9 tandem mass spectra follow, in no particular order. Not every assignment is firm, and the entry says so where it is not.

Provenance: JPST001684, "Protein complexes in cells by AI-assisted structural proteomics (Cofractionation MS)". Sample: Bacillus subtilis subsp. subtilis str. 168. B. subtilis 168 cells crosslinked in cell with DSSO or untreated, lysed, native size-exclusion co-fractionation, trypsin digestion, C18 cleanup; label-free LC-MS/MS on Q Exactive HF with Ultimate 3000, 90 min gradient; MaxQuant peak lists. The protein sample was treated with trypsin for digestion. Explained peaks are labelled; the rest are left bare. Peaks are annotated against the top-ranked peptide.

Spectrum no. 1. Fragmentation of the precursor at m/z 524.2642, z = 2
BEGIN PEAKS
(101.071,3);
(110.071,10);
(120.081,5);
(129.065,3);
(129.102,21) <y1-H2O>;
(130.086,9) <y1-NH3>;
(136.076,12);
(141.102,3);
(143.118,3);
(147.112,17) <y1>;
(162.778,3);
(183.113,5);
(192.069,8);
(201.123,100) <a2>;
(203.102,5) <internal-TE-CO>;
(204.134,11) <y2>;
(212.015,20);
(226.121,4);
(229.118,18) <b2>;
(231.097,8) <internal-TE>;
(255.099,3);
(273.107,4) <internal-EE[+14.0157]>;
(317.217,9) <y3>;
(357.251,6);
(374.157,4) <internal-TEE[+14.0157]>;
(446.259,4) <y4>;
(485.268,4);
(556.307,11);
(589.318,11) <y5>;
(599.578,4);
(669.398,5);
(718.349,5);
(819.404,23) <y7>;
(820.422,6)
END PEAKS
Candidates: {"DLTEE[+14.0157]ELGK": "85%"}
PTMs: methylation on E5
Backbone bonds with an ion: 6 of 8
Taxon: Bacillus subtilis
Residues whose order the peaks leave open: D1-L2, T3-E4

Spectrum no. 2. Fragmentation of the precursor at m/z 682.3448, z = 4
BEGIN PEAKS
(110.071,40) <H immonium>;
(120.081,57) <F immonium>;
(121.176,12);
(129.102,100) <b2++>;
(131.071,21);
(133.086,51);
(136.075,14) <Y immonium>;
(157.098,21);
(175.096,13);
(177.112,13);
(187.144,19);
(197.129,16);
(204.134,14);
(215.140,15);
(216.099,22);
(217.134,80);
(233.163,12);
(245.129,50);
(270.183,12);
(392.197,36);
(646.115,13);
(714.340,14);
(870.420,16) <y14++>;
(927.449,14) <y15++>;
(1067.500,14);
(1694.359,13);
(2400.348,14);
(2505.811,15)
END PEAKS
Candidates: {"KKYSFAFNNLVFFSC[+71.0371]HDFNVVK with an M+1 precursor": "60%"}

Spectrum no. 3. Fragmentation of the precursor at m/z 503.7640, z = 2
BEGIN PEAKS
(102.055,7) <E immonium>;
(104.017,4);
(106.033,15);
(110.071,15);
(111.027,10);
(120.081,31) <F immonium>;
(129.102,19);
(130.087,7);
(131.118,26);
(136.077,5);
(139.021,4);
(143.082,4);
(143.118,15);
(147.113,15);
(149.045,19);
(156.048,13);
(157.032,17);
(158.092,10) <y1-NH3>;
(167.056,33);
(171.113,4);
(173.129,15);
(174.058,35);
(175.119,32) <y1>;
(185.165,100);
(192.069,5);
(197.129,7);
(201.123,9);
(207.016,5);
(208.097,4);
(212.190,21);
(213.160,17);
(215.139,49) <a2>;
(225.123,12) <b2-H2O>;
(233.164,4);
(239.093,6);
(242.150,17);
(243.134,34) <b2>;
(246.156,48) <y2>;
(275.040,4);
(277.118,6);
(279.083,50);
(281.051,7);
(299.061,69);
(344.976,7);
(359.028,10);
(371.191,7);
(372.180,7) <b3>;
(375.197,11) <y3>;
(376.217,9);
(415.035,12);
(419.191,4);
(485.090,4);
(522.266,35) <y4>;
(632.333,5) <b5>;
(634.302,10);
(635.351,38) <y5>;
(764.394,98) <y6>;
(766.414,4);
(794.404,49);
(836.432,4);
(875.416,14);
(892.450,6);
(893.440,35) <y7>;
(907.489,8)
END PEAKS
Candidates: {"IQ[+0.9840]ELFEAR": "99%"}
PTMs: deamidation on Q2
Backbone bonds with an ion: 7 of 7
Taxon: Bacillus subtilis
Residues whose order the peaks leave open: none

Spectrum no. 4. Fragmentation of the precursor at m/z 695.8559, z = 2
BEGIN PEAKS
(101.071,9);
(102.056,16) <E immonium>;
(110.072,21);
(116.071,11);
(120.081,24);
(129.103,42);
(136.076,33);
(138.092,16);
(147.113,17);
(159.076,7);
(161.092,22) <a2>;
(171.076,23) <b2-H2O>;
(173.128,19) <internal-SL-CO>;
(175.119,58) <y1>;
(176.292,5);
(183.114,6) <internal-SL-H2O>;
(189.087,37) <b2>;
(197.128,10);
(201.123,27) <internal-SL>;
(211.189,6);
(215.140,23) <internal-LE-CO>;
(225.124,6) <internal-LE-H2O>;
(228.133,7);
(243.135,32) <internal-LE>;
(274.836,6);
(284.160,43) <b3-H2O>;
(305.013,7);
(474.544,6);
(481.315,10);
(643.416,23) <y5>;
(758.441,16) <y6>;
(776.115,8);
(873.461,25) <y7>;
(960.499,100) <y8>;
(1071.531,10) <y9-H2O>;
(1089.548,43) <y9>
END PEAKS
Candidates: {"TSLESN[+0.9840]DIELIR": "99%"}
PTMs: deamidation on N6
Backbone bonds with an ion: 7 of 11
Taxon: Bacillus subtilis
Residues whose order the peaks leave open: T1-S2, I8-I11

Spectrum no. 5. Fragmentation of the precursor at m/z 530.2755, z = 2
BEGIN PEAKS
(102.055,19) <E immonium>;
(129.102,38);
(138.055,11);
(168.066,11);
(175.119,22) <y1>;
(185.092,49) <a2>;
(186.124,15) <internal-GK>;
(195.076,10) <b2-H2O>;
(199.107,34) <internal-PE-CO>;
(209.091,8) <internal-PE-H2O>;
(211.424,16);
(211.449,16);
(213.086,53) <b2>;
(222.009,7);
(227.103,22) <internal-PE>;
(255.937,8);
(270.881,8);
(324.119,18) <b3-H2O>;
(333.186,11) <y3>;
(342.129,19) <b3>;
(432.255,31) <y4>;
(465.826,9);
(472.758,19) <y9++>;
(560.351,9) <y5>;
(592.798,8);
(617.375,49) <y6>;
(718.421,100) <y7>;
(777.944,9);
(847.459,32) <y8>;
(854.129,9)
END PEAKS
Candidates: {"DPETGKVTGR": "99%"}
PTMs: none
Backbone bonds with an ion: 8 of 9
Taxon: Bacillus subtilis
Residues whose order the peaks leave open: T8-G9

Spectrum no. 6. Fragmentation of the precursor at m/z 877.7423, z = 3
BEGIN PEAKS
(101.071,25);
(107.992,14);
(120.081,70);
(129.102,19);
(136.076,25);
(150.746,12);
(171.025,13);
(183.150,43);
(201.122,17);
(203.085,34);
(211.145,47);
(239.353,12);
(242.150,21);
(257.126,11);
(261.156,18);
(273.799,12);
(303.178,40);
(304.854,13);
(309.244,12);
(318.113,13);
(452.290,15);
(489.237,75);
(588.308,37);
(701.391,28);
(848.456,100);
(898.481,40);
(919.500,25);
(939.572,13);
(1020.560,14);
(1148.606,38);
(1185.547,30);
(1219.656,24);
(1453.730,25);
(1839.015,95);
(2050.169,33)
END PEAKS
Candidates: unassigned

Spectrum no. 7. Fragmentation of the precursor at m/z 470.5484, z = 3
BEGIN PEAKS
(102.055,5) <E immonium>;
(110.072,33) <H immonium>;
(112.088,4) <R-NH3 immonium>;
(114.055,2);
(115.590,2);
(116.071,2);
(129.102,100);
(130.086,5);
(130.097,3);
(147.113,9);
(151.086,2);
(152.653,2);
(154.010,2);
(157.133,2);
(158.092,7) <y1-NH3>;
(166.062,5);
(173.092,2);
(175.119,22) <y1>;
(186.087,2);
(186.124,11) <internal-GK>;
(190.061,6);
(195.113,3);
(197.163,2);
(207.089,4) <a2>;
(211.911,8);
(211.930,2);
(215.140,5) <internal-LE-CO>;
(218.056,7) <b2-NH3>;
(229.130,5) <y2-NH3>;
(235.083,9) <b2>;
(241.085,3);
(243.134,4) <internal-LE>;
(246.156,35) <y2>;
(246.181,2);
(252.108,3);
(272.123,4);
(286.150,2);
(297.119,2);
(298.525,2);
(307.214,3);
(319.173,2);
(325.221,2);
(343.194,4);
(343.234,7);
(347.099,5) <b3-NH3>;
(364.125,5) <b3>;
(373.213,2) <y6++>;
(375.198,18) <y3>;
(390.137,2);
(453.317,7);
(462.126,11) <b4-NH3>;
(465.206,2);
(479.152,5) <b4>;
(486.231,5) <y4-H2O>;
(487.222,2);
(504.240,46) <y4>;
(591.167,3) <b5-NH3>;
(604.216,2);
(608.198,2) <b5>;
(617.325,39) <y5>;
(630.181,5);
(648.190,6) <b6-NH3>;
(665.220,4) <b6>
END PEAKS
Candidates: {"N[-17.0265]HEDEGKLEEAR": "75%"}

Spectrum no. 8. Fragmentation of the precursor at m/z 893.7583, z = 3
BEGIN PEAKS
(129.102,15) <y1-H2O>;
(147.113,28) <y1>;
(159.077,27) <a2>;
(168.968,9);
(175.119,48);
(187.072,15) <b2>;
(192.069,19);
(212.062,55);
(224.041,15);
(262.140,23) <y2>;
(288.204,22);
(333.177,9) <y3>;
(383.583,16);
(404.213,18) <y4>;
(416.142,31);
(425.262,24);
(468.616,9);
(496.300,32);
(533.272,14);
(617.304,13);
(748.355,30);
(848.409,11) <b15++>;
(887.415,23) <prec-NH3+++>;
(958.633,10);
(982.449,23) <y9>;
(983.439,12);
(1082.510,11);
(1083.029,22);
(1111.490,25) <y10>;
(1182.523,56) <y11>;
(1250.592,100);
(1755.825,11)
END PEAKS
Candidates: {"DAN[+0.9840]DVC[+71.0371]AHIRKTVAESFSQEAADK with an M+2 precursor": "65%", "DANDVC[+71.0371]AHIRKTVAESFSQEAADK with an M+3 precursor": "25%"}
Taxon: Bacillus subtilis

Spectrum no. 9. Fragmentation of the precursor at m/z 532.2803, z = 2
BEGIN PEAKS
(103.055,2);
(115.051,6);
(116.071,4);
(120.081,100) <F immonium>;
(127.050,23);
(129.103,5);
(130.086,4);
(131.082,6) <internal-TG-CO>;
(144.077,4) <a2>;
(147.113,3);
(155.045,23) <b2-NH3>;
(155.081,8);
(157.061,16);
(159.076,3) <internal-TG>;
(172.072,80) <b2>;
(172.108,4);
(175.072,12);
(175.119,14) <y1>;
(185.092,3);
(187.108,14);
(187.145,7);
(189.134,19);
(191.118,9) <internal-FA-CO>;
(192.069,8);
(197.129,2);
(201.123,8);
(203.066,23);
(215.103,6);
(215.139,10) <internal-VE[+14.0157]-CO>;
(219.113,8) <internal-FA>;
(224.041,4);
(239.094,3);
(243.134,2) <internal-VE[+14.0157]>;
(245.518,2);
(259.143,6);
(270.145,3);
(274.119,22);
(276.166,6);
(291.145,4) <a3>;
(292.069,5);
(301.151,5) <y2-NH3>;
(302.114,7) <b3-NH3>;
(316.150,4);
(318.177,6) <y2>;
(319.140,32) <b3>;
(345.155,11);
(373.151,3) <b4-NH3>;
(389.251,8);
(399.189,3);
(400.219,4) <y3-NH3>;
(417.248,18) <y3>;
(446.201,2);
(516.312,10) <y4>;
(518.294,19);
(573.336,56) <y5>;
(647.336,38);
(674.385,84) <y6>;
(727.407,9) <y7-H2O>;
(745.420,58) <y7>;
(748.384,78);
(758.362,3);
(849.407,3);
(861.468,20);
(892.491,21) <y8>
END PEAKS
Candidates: {"GNFATGVVE[+14.0157]R": "50%", "GNFATGVVER[+14.0157]": "40%"}
Taxon: Bacillus subtilis